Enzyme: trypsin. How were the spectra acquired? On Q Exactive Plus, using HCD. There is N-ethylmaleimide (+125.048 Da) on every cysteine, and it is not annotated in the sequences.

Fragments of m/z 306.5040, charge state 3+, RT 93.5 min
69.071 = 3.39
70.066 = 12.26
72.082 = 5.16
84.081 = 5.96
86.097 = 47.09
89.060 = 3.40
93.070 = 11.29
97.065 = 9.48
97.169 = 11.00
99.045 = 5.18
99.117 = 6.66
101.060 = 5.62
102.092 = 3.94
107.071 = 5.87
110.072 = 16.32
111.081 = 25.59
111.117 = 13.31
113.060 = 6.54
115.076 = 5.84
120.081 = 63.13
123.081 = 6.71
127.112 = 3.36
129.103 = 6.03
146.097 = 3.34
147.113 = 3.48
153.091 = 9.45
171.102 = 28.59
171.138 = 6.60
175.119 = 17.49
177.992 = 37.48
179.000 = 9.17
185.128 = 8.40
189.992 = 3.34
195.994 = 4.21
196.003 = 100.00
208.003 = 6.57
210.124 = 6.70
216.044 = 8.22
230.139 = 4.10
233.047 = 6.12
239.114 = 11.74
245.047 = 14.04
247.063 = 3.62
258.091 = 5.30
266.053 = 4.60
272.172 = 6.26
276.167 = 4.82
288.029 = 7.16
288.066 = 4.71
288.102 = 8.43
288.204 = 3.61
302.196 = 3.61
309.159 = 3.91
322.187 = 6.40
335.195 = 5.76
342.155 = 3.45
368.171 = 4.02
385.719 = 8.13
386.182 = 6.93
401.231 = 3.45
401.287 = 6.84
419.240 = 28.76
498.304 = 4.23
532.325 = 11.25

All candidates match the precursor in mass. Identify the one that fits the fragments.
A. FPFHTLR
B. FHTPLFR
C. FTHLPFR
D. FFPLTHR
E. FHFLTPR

It's C: FTHLPFR.

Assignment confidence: high
Peak identities:
70.07  imm(P)
86.10  imm(L/I)
110.07  imm(H)
120.08  imm(F)
175.12  y1
210.12  y3^2+
322.19  y2
335.20  y5^2+
368.17  b3-18
385.72  y6^2+
386.18  b3
401.23  y3-18
419.24  y3
532.33  y4